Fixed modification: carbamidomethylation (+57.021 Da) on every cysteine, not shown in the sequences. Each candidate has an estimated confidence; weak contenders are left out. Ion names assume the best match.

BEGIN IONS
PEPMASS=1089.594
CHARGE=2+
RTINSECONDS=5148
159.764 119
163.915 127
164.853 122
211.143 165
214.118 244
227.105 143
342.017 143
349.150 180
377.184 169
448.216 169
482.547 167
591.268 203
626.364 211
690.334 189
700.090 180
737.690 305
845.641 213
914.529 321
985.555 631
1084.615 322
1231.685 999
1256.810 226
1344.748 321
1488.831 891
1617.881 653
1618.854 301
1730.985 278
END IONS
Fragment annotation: 914.529 y8 | 985.555 y9 +A | 1084.615 y10 +V | 1231.685 y11 +F | 1488.831 y14 +GSI | 1617.881 y15 +E | 1730.985 y16 +L | 214.118 b2 +VN | 377.184 b3 +Y | 448.216 b4 +A | 690.334 b6 +LE | 349.150 int. NYA
Putative IDs:
* VNYALEGSIFVAGAAIQWLR (prob. 90%)
Modifications: none
Monoisotopic mass: 2177.1633 Da
Cleavages seen: 9 of 19
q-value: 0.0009
From protein: Glycerol kinase (glpK, E6MJW5)
Position in protein: 296-315
Species: Pseudoramibacter alactolyticus
Precursor neutral mass: 2177.173 Da

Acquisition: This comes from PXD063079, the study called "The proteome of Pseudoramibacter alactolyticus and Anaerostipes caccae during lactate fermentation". Species in the dataset: Anaerostipes caccae and Pseudoramibacter alactolyticus. Sample conditions: material: cells; time: mid-exponential phase. Digestion protease: trypsin. Data were collected with HCD fragmentation on Q Exactive.